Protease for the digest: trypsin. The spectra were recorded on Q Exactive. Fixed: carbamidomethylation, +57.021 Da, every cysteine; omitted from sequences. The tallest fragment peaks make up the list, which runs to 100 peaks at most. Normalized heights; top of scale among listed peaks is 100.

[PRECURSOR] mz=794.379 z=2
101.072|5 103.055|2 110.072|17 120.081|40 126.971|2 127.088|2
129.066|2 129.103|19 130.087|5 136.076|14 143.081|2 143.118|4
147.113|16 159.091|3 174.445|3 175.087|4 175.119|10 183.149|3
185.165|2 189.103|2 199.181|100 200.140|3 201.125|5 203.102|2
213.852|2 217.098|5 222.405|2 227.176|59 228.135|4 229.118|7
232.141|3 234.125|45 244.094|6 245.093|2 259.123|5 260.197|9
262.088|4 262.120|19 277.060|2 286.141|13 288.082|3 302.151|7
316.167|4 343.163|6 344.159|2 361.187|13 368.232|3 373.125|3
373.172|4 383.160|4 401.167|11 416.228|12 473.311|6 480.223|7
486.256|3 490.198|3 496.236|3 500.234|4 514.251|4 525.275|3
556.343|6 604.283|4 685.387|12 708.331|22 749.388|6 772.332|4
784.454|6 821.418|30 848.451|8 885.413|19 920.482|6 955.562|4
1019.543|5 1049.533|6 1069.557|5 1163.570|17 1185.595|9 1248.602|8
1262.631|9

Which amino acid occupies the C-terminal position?
Arginine (R).

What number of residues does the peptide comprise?
It contains 13 residues.

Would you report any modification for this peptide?
Yes. On the peptide: oxidation on M12.

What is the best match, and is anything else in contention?
1. NFVDQVIYEGTM(ox)R [99%]

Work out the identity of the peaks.
101.072 imm(Q), 120.081 imm(F), 136.076 imm(Y), 175.119 y1, 234.125 a2, 245.093 b2-NH3, 262.120 b2, 343.163 int(VDQ), 344.159 b3-NH3, 361.187 b3, 416.228 y4-CH4SO, 480.223 y4, 708.331 y6-CH4SO, 772.332 y6, 821.418 y7-CH4SO, 885.413 y7, 920.482 y8-CH4SO, 1163.570 y10-CH4SO, 1248.602 b11-H2O

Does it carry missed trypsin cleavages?
No missed sites.

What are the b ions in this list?
b2 and b3.

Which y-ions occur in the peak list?
y1, y4, y6 and y7.